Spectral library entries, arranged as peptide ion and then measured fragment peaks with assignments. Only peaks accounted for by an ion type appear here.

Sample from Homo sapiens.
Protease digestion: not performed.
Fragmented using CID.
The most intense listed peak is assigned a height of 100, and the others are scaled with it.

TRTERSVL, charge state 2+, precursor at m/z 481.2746
<pre>
241.129 36 = b2-NH3
258.157 23 = b2
322.678 52 = b5(2+)
357.681 28 = b6-NH3(2+)
366.193 72 = b6(2+)
415.728 49 = b7(2+)
430.751 22 = y7(2+)
472.269 100 = precursor-H2O(2+)
474.303 65 = y4
488.243 29 = b4
603.342 26 = y5
627.325 22 = b5-NH3
686.381 18 = y6-H2O
704.395 67 = y6
714.345 37 = b6-NH3
813.426 22 = b7-NH3
</pre>
Match confidence: firm, 99%

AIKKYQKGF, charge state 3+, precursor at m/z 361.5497
<pre>
120.081 9 = immonium F
136.076 9 = immonium Y
157.133 17 = a2
185.128 3 = b2
223.107 2 = y2
321.664 4 = y5(2+)
385.712 6 = y6(2+)
430.768 5 = b7(2+)
441.247 8 = y7-NH3(2+)
449.760 100 = y7(2+)
506.304 18 = y8(2+)
642.321 4 = y5
770.425 4 = y6
</pre>
Match confidence: firm, 99%

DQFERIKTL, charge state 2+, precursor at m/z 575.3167
<pre>
215.139 8 = y2-H2O
226.083 6 = b2-H2O
227.067 5 = b2-NH3
233.150 19 = y2
244.093 19 = b2
361.245 6 = y3
391.161 5 = b3
398.289 4 = int RIK
453.774 8 = y7(2+)
459.245 11 = b7(2+)
500.766 12 = b8-H2O(2+)
508.799 19 = y8-H2O(2+)
509.294 25 = y8-NH3(2+)
509.770 100 = b8(2+)
517.805 46 = y8(2+)
527.333 6 = int ERIK
566.312 70 = precursor-H2O(2+)
630.433 14 = y5
676.305 12 = b5
759.473 16 = y6
789.391 27 = b6
888.529 4 = y7-H2O
906.542 36 = y7
917.485 83 = b7
</pre>
Match confidence: firm, 99%

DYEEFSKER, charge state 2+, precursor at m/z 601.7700
<pre>
251.103 52 = a2
279.098 17 = b2
304.165 8 = y2
398.204 9 = y6(2+)
408.139 14 = b3
432.258 16 = y3
453.719 43 = y7-H2O(2+)
462.725 34 = y7(2+)
519.292 52 = y4
537.183 9 = b4
544.257 100 = y8(2+)
592.767 30 = precursor-H2O(2+)
593.260 38 = precursor-NH3(2+)
666.358 56 = y5
795.400 60 = y6
924.445 38 = y7
</pre>
Match confidence: firm, 99%